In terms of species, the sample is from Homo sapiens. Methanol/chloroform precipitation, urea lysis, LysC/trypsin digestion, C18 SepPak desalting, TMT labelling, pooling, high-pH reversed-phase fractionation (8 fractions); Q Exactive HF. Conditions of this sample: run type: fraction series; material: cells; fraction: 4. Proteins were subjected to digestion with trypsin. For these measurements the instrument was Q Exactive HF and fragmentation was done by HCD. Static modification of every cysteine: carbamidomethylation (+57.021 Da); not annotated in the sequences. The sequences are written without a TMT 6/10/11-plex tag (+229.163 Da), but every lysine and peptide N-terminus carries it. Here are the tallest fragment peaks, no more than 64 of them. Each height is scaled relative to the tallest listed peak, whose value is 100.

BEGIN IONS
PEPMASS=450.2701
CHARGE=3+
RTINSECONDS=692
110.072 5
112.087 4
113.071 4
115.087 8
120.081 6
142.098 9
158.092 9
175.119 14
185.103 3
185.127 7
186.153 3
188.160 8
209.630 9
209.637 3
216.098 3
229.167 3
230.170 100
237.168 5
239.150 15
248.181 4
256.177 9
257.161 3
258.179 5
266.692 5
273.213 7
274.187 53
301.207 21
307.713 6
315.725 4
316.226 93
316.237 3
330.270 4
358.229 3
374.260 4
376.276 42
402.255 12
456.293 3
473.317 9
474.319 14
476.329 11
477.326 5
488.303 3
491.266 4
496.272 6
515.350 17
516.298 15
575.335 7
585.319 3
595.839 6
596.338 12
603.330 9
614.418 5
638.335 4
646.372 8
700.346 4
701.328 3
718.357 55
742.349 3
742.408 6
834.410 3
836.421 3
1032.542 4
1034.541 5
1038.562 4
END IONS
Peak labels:
  376.28 y1 +K
  266.69 y2^2 +R
  316.23 y3^2 +V
  301.21 b1 +A
  402.26 b2 +T
  516.30 b3 +N
  603.33 b4 +S
  718.36 b5 +D
  515.35 y2-NH3
  258.18 y2-NH3^2
  614.42 y3-NH3
  307.71 y3-NH3^2
  585.32 b4-H2O
  700.35 b5-H2O
  701.33 b5-NH3
  273.21 a1
  374.26 a2
  488.30 a3
  575.34 a4
  216.10 int. TN
  256.18 int. VR
  112.09 immonium R-NH3
  230.17 intact tag
Suggested sequence: ATNSDVRK
Confidence: 99%
Modified residues: only the fixed ones
Formula: C51[13C]8H103N15[15N]2O18
Share of listed intensity explained: 59%
Cleavages seen: 7 of 7
Organism: Homo sapiens
Order not fixed by the main ion series: none